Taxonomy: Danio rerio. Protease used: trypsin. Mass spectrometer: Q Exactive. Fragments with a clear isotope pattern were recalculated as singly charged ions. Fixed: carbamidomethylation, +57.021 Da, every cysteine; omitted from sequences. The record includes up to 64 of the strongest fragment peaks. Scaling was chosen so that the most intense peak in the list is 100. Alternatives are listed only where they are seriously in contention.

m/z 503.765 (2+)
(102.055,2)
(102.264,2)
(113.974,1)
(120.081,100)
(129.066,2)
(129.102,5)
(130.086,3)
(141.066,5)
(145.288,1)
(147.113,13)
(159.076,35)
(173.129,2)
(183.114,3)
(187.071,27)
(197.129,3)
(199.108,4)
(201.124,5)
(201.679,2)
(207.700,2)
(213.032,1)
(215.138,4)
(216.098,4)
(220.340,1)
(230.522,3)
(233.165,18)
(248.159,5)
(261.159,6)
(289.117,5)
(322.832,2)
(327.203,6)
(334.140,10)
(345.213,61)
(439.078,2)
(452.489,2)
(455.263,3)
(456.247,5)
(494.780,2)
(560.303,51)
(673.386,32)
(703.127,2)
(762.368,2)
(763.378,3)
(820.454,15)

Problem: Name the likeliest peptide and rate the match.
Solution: DAFISQPTK [secure]

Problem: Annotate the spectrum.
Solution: 120.08 [imm F], 129.10 [y1-H2O], 130.09 [y1-NH3], 147.11 [y1], 159.08 [a2], 173.13 [internal IS-CO], 183.11 [internal IS-H2O], 187.07 [b2], 199.11 [internal PT], 201.12 [internal IS], 216.10 [internal SQ], 233.17 [internal FI-CO], 248.16 [y2], 261.16 [internal FI], 327.20 [y3-H2O], 334.14 [b3], 345.21 [y3], 455.26 [y4-H2O], 456.25 [y4-NH3], 560.30 [y5], 673.39 [y6], 820.45 [y7]

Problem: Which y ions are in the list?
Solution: y1, y2, y3, y5, y6 and y7.

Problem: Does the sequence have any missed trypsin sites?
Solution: It has none.

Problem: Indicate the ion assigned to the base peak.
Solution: The ion observed at m/z 120.081 is imm F. It represents the immonium ion of phenylalanine.